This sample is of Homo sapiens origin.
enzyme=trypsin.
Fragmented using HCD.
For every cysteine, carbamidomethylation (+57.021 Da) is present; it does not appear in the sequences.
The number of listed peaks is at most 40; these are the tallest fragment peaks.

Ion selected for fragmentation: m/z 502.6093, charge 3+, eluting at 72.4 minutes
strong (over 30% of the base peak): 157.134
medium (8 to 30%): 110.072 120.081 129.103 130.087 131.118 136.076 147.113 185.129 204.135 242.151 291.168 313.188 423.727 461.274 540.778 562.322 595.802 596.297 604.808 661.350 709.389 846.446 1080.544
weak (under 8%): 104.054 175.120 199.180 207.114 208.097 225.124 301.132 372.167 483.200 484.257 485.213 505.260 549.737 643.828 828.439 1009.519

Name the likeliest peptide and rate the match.
AILQAYHFTGLSGK
P(correct): 0.99

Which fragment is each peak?
a2	157.134
y11-NH3++	596.297
b2	185.129
y12++	661.350
internal-LQ	242.151
imm(F)	120.081
y7	709.389
y1-H2O	129.103
y3	291.168
imm(H)	110.072
internal-LQA	313.188
y1	147.113
y8++	423.727
y10	1080.544
y8	846.446
y10++	540.778
y11-H2O++	595.802
y2	204.135
y6	562.322
imm(Y)	136.076
y1-NH3	130.087
y11++	604.808
y5	461.274
y9	1009.519
y9++	505.260
internal-AYH	372.167
y8-H2O	828.439
internal-YH	301.132